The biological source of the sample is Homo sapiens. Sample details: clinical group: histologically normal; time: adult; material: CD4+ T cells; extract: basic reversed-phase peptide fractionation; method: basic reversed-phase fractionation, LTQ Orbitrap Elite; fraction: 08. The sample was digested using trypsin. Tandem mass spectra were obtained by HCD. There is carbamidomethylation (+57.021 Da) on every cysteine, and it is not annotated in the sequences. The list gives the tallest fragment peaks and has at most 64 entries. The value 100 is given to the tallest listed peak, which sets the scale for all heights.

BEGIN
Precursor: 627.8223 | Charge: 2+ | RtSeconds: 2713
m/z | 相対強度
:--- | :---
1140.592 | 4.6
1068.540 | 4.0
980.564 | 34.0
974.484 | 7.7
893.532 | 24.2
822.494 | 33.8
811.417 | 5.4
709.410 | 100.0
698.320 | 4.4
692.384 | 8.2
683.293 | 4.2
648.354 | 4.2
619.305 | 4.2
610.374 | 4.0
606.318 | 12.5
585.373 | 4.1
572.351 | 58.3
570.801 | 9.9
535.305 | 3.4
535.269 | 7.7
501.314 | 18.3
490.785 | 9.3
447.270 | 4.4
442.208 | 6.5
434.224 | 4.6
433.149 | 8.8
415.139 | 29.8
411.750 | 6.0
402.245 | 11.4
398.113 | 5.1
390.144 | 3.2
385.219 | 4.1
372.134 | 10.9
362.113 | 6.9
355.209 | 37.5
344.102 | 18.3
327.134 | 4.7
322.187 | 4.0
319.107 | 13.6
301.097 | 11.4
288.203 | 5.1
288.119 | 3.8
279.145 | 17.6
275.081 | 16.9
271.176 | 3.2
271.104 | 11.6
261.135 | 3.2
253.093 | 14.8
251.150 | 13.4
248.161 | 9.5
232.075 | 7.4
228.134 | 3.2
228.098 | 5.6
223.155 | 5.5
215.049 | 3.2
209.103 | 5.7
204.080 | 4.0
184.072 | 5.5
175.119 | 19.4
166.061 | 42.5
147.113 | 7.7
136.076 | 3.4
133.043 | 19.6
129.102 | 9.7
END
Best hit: [+43.0058]-ACSAIHAVNLR
Reliability: 99%
Alternative assignments: none found
Chemical formula: C51H87N19O16S | Theoretical neutral mass: 1253.6299 Da | Matched intensity: 70% | Bond coverage: 10 of 10 | From protein: Protein flightless-1 homolog (FLII, Q13045) | Protein positions: 559-569 | Neutral mass: 1253.630 Da
Assigned peaks: {"imm(C(cam))": 133.04, "y1": 175.12, "int. HA": 209.10, "int. IH-CO": 223.16, "int. NL": 228.13, "int. IH": 251.15, "y2-NH3": 271.18, "b2": 275.08, "y2": 288.20, "int. CSA-H2O": 301.10, "int. CSA": 319.11, "int. AIH": 322.19, "b3-H2O": 344.10, "y6^2": 355.21, "b3": 362.11, "y3-NH3": 385.22, "y3": 402.25, "y7^2": 411.75, "b4-H2O": 415.14, "b4": 433.15, "y8^2": 447.27, "y9^2": 490.79, "y4": 501.31, "y10^2": 570.80, "y5": 572.35, "prec-NH3^2": 619.31, "b6": 683.29, "y6-NH3": 692.38, "y6": 709.41, "y7": 822.49, "y8": 893.53, "y9": 980.56, "y10": 1140.59}